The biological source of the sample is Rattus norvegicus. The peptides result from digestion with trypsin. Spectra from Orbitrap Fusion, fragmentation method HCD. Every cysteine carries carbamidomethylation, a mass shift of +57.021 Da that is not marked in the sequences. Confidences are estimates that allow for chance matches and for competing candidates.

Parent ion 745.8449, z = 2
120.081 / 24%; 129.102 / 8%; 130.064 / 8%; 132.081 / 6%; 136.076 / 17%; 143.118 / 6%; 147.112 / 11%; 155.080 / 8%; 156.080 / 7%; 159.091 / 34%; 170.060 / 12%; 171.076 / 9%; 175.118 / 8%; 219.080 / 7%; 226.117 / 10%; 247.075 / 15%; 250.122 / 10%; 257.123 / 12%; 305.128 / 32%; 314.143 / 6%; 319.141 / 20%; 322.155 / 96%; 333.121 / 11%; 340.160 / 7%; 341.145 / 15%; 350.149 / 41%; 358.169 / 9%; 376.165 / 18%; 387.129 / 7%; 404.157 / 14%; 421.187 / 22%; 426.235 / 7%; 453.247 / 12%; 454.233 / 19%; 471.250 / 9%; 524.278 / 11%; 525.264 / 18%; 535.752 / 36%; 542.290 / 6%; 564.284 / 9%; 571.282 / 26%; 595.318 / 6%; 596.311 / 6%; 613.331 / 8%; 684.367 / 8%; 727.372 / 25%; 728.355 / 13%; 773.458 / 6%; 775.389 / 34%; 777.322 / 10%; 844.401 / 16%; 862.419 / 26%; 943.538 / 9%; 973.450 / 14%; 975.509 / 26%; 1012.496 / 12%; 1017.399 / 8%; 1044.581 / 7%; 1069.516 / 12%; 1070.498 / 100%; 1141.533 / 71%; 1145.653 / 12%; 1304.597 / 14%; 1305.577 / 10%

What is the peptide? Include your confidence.
* WYAPECINYFK (confidence 99%)

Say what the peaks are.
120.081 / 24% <immonium F>; 129.102 / 8% <y1-H2O>; 130.064 / 8% <none>; 132.081 / 6% <none>; 136.076 / 17% <immonium Y>; 143.118 / 6% <none>; 147.112 / 11% <y1>; 155.080 / 8% <none>; 156.080 / 7% <none>; 159.091 / 34% <immonium W>; 170.060 / 12% <none>; 171.076 / 9% <none>; 175.118 / 8% <none>; 219.080 / 7% <none>; 226.117 / 10% <none>; 247.075 / 15% <none>; 250.122 / 10% <none>; 257.123 / 12% <none>; 305.128 / 32% <none>; 314.143 / 6% <none>; 319.141 / 20% <none>; 322.155 / 96% <a2>; 333.121 / 11% <none>; 340.160 / 7% <none>; 341.145 / 15% <none>; 350.149 / 41% <b2>; 358.169 / 9% <none>; 376.165 / 18% <none>; 387.129 / 7% <none>; 404.157 / 14% <none>; 421.187 / 22% <b3>; 426.235 / 7% <none>; 453.247 / 12% <none>; 454.233 / 19% <none>; 471.250 / 9% <none>; 524.278 / 11% <none>; 525.264 / 18% <none>; 535.752 / 36% <y8++>; 542.290 / 6% <none>; 564.284 / 9% <none>; 571.282 / 26% <y4>; 595.318 / 6% <none>; 596.311 / 6% <none>; 613.331 / 8% <none>; 684.367 / 8% <y5>; 727.372 / 25% <none>; 728.355 / 13% <none>; 773.458 / 6% <none>; 775.389 / 34% <none>; 777.322 / 10% <int. PECINY>; 844.401 / 16% <y6>; 862.419 / 26% <none>; 943.538 / 9% <none>; 973.450 / 14% <y7>; 975.509 / 26% <none>; 1012.496 / 12% <none>; 1017.399 / 8% <none>; 1044.581 / 7% <none>; 1069.516 / 12% <none>; 1070.498 / 100% <y8>; 1141.533 / 71% <y9>; 1145.653 / 12% <none>; 1304.597 / 14% <y10>; 1305.577 / 10% <none>

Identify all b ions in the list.
b2 and b3.